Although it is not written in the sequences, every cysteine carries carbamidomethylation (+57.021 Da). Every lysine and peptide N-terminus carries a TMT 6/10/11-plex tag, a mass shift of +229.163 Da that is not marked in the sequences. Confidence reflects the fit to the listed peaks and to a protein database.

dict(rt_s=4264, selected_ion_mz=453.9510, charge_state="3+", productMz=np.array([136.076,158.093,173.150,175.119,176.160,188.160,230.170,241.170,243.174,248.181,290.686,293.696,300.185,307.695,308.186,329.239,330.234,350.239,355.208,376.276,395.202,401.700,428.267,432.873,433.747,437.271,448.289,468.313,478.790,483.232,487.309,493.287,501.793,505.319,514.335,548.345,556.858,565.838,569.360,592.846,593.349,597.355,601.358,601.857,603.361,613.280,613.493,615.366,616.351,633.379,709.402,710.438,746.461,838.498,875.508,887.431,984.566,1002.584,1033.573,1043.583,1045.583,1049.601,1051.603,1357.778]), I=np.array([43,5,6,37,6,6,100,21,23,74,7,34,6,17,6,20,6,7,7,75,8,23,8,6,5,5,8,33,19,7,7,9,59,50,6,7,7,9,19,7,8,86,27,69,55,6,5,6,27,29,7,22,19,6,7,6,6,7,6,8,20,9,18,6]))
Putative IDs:
  VREIQEK: 0.99
Modifications: only the fixed ones | Calculated mass: 1358.8287 Da | Matched intensity: 43% | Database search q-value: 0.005 | From protein: Dynamin-like GTPase OPA1, mitochondrial (OPA1, O60313) | Organism: Homo sapiens | Residues whose order the peaks leave open: none
Fragment annotation: intact tag (230.17); b2^2 (243.17); b3^2 (307.70); y3-H2O^2 (308.19); b1 (329.24); y1 (376.28); b5^2 (428.27); b2-NH3 (468.31); y2-H2O (487.31); y2 (505.32); b3-NH3 (597.36); y3-H2O (615.37); y3-NH3 (616.35); y3 (633.38); b4-NH3 (710.44); y4 (746.46); b5-NH3 (838.50); y5 (875.51); b6 (984.57)

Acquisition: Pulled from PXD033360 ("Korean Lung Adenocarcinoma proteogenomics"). Organism(s): Homo sapiens. Recorded for this sample: material: lung tissue; clinical group: never-smoker lung adenocarcinoma without EGFR or ALK alteration; extract: tryptic peptides, high-pH reversed-phase fraction, global proteome; fraction: 12. Enzyme used for proteolysis: trypsin. Acquisition details: instrument Q Exactive, fragmentation HCD.